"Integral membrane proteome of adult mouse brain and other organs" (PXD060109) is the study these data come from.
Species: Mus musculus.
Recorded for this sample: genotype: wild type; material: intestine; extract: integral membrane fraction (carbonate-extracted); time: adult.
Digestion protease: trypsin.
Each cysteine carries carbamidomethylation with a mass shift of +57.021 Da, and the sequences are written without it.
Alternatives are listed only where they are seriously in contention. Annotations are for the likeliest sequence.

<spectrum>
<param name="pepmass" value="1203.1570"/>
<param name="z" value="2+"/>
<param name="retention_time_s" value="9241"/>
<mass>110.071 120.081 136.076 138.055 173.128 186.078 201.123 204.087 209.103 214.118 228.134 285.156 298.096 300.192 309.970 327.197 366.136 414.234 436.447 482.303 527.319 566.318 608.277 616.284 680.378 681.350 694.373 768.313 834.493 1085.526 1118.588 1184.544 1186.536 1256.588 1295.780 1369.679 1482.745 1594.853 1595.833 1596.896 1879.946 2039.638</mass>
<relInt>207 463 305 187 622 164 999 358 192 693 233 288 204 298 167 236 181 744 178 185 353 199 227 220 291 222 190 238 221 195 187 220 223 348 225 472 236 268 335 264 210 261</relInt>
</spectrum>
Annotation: [(110.071, "H immonium"), (120.081, "F immonium"), (136.076, "Y immonium"), (173.128, "a2"), (201.123, "b2"), (209.103, "internal HA"), (214.118, "internal VN"), (228.134, "internal NI"), (285.156, "internal ING"), (298.096, "internal CH"), (300.192, "b3"), (414.234, "b4"), (527.319, "b5"), (608.277, "y5"), (680.378, "b7-H2O"), (681.350, "b7-NH3"), (768.313, "y6"), (1184.544, "y10"), (1594.853, "y14")]
Likeliest peptide: TVVNINGIILLAVAVFCHAYFA [highly likely, 90%]
Modified residues: only the fixed ones | Molecular formula: C114H177N27O28S | Theoretical neutral mass: 2404.2977 Da | Intensity explained: 56% | Bonds covered: 8 of 21 | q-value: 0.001 | Protein's organism: Mus musculus | Residues the ladder does not order: T1-V2, N6-I8, I9-A12, V13-F16, H18-A22